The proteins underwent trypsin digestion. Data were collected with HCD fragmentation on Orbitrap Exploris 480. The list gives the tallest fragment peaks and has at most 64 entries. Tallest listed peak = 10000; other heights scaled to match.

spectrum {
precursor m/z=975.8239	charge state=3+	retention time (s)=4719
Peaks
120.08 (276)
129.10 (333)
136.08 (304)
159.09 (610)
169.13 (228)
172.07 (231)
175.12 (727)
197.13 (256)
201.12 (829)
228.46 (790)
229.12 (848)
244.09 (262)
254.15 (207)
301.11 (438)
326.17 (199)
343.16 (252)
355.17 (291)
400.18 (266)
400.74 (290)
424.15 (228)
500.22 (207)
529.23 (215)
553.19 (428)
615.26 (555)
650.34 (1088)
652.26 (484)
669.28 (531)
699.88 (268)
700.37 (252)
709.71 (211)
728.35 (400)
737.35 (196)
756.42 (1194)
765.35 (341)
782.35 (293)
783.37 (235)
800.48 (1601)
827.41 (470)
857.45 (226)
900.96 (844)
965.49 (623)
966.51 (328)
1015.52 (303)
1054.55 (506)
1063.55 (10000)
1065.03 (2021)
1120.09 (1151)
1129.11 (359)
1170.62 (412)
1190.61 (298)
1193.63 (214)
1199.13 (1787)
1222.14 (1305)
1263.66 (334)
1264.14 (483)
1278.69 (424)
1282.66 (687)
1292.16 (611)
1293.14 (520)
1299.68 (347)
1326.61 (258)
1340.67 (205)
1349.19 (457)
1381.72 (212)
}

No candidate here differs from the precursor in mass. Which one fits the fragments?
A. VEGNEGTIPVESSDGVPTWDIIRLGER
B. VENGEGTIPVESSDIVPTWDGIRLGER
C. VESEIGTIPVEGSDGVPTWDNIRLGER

B, peptide VENGEGTIPVESSDIVPTWDGIRLGER.

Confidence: 0.99
Annotation:
| m/z | ion |
|---|---|
| 175.12 | y1 |
| 800.48 | y7 |
| 400.74 | y7²⁺ |
| 1299.68 | y11 |
| 650.34 | y11²⁺ |
| 699.88 | y12²⁺ |
| 756.42 | y13²⁺ |
| 857.45 | y15²⁺ |
| 900.96 | y16²⁺ |
| 965.49 | y17²⁺ |
| 1063.55 | y19²⁺ |
| 1120.09 | y20²⁺ |
| 1170.62 | y21²⁺ |
| 1199.13 | y22²⁺ |
| 1263.66 | y23²⁺ |
| 1292.16 | y24²⁺ |
| 1349.19 | y25²⁺ |
| 229.12 | b2 |
| 343.16 | b3 |
| 400.18 | b4 |
| 529.23 | b5 |
| 1282.66 | y11-NH3 |
| 1381.72 | y12-NH3 |
| 1054.55 | y19-H2O²⁺ |
| 1190.61 | y22-NH3²⁺ |
| 1340.67 | y25-NH3²⁺ |
| 669.28 | b7-H2O |
| 201.12 | a2 |
| 169.13 | int. PV-CO |
| 172.07 | int. NG |
| 197.13 | int. PV |
| 244.09 | int. EN |
| 301.11 | int. ENG |
| 326.17 | int. PVE |
| 615.26 | int. PVESSD |
| 159.09 | imm W |